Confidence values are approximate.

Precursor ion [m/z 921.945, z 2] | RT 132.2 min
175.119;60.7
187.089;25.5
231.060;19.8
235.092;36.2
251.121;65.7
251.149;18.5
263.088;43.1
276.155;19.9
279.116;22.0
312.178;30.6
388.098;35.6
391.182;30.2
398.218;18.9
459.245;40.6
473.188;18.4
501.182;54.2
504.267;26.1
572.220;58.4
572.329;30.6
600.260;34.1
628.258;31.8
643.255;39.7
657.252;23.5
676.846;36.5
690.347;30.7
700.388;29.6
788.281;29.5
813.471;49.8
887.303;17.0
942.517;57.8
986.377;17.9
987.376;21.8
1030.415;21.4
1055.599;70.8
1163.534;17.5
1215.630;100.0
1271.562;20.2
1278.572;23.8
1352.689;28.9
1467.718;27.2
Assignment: MMLDHC[Carbamidomethyl]LELQLFHR
How sure: confident
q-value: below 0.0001
Source protein: Spectrin alpha chain, non-erythrocytic 1 (Sptan1, P16546)
Neutral mass: 1841.875 Da
Peak labels:
1215.630	y9
1055.599	y8
175.119	y1
942.517	y7
813.471	y6
263.088	b2
459.245	y3
676.846	y10++
235.092	a2
600.260	a5
628.258	b5
572.329	y4
312.178	y2
700.388	y5
788.281	b6
1352.689	y10
1467.718	y11
1030.415	b8
1271.562	b10
398.218	internal LFH
473.188	b4-H2O

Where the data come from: The sample was taken from Mus musculus. Conditions of this sample: material: whole brain lysate immunoprecipitate; treatment: anti-Gαo IP, GDP; dose: 100 µM nucleotide; extract: gel plug in-gel tryptic digest. Cleavage enzyme: trypsin. Tandem mass spectra were obtained on Q Exactive Plus.